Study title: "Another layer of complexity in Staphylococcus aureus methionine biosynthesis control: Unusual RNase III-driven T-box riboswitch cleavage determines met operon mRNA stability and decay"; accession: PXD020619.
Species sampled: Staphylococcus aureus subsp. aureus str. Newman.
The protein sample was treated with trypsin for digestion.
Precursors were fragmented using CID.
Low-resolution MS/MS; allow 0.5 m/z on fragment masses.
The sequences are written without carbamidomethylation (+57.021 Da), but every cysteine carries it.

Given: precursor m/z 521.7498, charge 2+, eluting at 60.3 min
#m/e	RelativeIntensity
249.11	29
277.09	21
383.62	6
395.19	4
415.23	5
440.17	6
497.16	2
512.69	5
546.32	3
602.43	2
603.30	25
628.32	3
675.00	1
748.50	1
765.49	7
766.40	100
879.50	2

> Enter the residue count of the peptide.
8 residues long.

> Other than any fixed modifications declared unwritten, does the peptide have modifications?
Yes; a heavy SILAC label on R8.

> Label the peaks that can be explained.
a2 at 249.11 | b2 at 277.09 | y6 2+ at 383.62 | y3 at 415.23 | b4 at 497.16 | precursor-H2O 2+ at 512.69 | y4 at 546.32 | y5 at 603.30 | b5 at 628.32 | y6 at 766.40 | y7 at 879.50

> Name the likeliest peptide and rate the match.
YLYGMTER[+10.0083] [high, 99%]

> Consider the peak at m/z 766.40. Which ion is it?
Ion y6 is the peak at m/z 766.40: the last 6 residues (YGMTER), charge 1+.